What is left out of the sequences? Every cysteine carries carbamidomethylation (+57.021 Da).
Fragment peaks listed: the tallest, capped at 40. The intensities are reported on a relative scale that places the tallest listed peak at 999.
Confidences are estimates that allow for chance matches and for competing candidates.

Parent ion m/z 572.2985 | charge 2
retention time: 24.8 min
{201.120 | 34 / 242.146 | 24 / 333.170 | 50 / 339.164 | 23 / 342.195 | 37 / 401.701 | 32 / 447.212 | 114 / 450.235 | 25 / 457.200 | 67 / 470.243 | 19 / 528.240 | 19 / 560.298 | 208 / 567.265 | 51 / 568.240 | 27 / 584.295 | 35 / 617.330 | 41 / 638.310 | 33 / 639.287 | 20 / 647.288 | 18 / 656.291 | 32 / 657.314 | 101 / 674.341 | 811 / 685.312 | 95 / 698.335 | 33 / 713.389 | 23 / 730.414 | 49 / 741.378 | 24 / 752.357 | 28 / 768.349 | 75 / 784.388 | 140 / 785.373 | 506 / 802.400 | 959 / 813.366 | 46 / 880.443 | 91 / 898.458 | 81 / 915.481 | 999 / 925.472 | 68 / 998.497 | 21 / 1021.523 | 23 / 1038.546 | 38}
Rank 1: DIIQNLNDAK [99%]
Formula: C48H82N14O18
Theoretical neutral mass: 1142.5932 Da
Precursor error: -9.4 ppm
Explained intensity: 83%
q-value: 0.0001
From protein: Triosephosphate isomerase (PDIGIT_LOCUS14128, A0A9W4XWJ0)
Residues: 22-31
Taxon: Periconia digitata
Observed mass: 1142.582 Da
Assigned peaks:
{201.120 | 34 a2 / 242.146 | 24 internal-IQ / 333.170 | 50 y3 / 339.164 | 23 unassigned / 342.195 | 37 b3 / 401.701 | 32 y7²⁺ / 447.212 | 114 y4 / 450.235 | 25 unassigned / 457.200 | 67 internal-NLND / 470.243 | 19 unassigned / 528.240 | 19 unassigned / 560.298 | 208 y5 / 567.265 | 51 b5-NH3 / 568.240 | 27 unassigned / 584.295 | 35 b5 / 617.330 | 41 unassigned / 638.310 | 33 unassigned / 639.287 | 20 unassigned / 647.288 | 18 unassigned / 656.291 | 32 unassigned / 657.314 | 101 y6-NH3 / 674.341 | 811 y6 / 685.312 | 95 unassigned / 698.335 | 33 unassigned / 713.389 | 23 unassigned / 730.414 | 49 unassigned / 741.378 | 24 unassigned / 752.357 | 28 unassigned / 768.349 | 75 unassigned / 784.388 | 140 y7-H2O / 785.373 | 506 y7-NH3 / 802.400 | 959 y7 / 813.366 | 46 unassigned / 880.443 | 91 unassigned / 898.458 | 81 y8-NH3 / 915.481 | 999 y8 / 925.472 | 68 unassigned / 998.497 | 21 unassigned / 1021.523 | 23 unassigned / 1038.546 | 38 unassigned}

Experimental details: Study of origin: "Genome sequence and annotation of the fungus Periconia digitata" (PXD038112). Sample species: Periconia digitata. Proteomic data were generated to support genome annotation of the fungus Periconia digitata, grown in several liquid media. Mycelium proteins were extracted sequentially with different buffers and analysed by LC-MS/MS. Sample details: strain: Y3 (CNCM I-4278); material: mycelium. The enzyme used for digestion was trypsin. MS instrument: timsTOF Pro.